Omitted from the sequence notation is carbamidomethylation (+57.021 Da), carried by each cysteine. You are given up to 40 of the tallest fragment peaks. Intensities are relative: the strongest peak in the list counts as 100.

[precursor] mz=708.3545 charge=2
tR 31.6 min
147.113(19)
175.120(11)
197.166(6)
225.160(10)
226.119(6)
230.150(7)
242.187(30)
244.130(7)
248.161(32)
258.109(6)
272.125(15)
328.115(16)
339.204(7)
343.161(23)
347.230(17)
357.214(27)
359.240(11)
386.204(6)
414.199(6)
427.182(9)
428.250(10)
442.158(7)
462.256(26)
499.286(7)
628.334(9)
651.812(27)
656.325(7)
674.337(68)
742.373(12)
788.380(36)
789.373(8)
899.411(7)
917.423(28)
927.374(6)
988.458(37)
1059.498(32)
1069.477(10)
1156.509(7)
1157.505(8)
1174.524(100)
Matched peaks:
- y1, 147.113
- y2, 248.161
- y3, 347.230
- y4, 462.256
- y6, 674.337
- y7, 788.380
- y8, 917.423
- y9, 988.458
- y10, 1059.498
- y11, 1174.524
- y12(2+), 651.812
- b2, 242.187
- b3, 357.214
- b4, 428.250
- b5, 499.286
- b6, 628.334
- b7, 742.373
- b10, 1069.477
- y2-H2O, 230.150
- y6-H2O, 656.325
- y8-H2O, 899.411
- y11-H2O, 1156.509
- y11-NH3, 1157.505
- b2-NH3, 225.160
- b3-H2O, 339.204
- int. KD, 244.130
- int. DAA, 258.109
- int. AAE, 272.125
- int. PDD, 328.115
- int. KDAA, 386.204
- int. PDDV, 427.182
- int. NPDD, 442.158
Putative peptide: LKDAAENPDDVTK 0.99
Modified residues: none | Backbone bonds with an ion: 11 of 12 | From protein: 60S ribosomal protein L13 (RpL13, Q5UAS6) | Residues: 197-209 | Order taken from the database: P8-D9

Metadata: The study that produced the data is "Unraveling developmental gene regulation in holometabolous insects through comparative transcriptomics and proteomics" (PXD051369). Source organism: Bombyx mori. The sample: material: whole animal; time: egg, freshly laid (white); stage: egg. The proteins had been digested by trypsin. For these measurements the instrument was Orbitrap Exploris 480 and fragmentation was done by HCD.